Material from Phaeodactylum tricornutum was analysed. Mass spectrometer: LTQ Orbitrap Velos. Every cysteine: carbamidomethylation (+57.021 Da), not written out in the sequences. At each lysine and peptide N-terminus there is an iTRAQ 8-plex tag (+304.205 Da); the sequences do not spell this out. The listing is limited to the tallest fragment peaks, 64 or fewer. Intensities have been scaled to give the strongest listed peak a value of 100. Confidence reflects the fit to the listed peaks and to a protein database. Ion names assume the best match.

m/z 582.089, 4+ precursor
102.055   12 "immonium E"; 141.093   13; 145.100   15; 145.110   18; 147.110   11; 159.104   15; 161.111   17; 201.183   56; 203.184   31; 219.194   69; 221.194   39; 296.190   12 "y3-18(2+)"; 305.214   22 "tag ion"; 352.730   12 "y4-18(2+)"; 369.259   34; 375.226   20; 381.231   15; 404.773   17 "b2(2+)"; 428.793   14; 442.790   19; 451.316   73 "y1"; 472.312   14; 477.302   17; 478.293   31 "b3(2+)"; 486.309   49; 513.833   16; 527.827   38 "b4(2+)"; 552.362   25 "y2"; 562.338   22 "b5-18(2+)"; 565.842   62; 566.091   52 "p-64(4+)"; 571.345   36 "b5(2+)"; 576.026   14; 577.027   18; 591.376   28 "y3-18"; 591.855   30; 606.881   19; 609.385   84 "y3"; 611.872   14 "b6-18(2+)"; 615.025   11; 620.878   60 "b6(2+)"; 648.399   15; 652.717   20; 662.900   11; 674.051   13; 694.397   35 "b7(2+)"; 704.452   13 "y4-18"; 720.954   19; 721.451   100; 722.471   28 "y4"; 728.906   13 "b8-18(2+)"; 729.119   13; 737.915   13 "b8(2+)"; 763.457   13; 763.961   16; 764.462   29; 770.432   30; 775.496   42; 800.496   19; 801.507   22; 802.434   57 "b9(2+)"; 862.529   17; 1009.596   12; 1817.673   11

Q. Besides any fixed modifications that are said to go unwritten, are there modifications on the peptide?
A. Yes (oxidation on M3 and oxidation on M7).

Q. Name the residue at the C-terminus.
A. K = lysine.

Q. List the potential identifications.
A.
* AKM[Oxidation]VSVM[Oxidation]SELGTK (confident, 98%)